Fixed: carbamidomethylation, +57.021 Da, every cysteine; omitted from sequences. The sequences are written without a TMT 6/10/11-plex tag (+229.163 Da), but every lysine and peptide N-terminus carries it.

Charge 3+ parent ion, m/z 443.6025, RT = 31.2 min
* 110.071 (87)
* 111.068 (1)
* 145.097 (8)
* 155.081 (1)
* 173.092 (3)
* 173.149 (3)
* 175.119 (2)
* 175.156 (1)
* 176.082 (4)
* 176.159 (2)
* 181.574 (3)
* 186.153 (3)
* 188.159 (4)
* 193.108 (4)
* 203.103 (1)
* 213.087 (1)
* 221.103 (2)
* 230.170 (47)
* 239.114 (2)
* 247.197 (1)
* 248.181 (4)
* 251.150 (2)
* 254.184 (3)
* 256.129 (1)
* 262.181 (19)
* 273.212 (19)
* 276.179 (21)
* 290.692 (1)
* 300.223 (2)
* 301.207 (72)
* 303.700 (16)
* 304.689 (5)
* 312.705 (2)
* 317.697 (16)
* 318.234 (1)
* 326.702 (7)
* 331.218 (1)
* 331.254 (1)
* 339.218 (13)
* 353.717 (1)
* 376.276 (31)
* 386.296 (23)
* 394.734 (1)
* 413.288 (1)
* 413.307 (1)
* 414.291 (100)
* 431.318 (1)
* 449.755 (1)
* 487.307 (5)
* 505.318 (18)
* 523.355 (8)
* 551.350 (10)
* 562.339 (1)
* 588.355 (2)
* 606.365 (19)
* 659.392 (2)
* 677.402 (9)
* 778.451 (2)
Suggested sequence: ALHTATEK (prob. 0.99)
PTMs: only the fixed ones | Elemental formula: C53[13C]8H103N13[15N]2O17 | Error: -0.7 ppm | Matched intensity: 83% | Cleavages seen: 7 of 7 | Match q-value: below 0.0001 | Precursor neutral mass: 1327.786 Da | Stretches of unproven order: none
Assignments:
mz,ion
110.071,H immonium
145.097,internal TA-CO
155.081,internal TA-H2O
173.092,internal TA
221.103,internal HT-H2O
230.170,intact tag
239.114,internal HT
251.150,internal LH
273.212,a1
276.179,b3++
301.207,b1
317.697,b4-H2O++
326.702,b4++
376.276,y1
386.296,a2
414.291,b2
487.307,y2-H2O
505.318,y2
523.355,a3
551.350,b3
588.355,y3-H2O
606.365,y3
659.392,y4-H2O
677.402,y4
778.451,y5

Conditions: Sample organism: Mus musculus. Sample details: strain: C57BL/6J background; material: hippocampus; time: postnatal day 20; extract: total proteome (phospho-enrichment flow-through), high-pH reversed-phase fraction; tmt mix: 5 control and 5 Ndr1/2 double knockout hippocampi; fraction: high-pH fraction 4. Proteins were digested with trypsin. Instrument: Orbitrap Eclipse (fragmentation by HCD).